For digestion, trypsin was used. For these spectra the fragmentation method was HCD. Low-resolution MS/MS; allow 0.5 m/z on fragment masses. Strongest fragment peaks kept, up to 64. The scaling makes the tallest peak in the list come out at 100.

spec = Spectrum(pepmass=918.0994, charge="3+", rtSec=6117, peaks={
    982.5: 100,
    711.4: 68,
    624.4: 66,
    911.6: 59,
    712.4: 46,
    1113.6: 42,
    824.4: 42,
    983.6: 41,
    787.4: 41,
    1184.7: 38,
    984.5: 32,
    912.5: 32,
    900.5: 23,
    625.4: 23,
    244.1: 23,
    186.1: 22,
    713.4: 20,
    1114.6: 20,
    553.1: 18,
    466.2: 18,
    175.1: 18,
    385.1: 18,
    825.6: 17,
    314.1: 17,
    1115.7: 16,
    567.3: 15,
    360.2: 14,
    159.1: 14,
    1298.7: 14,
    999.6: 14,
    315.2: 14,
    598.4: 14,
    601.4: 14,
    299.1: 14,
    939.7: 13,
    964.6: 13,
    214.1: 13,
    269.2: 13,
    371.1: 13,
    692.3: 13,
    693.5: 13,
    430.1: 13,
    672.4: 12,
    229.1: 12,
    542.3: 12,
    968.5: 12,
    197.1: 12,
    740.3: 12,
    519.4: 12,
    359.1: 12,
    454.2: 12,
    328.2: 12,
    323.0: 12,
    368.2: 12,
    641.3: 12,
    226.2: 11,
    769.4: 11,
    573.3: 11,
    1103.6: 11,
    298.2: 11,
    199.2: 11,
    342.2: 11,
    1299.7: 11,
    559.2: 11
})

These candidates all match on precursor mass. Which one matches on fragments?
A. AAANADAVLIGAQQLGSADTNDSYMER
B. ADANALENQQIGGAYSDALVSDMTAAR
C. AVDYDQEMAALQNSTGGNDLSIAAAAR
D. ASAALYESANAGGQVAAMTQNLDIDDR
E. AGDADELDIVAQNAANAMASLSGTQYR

Chosen: E (AGDADELDIVAQNAANAMASLSGTQYR).

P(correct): 99%
Peak identities: 982.5 (y(9)), 711.4 (y(6)), 624.4 (y(5)), 911.6 (y(8)), 1113.6 (y(10)), 824.4 (y(7)), 787.4 (b(8)), 1184.7 (y(11)), 912.5 (y(8) iso1), 900.5 (b(9)), 625.4 (y(5) iso1), 244.1 (b(3)), 1114.6 (y(10) iso1), 466.2 (y(3)), 175.1 (y(1)), 825.6 (y(7) iso1), 567.3 (y(4)), 1298.7 (y(12)), 999.6 (b(10)), 964.6 (y(9)-H2O), 692.3 (b(14)^2), 430.1 (b(5)), 672.4 (b(7)), 226.2 (b(3)-H2O), 1299.7 (y(12) iso1), 559.2 (b(6))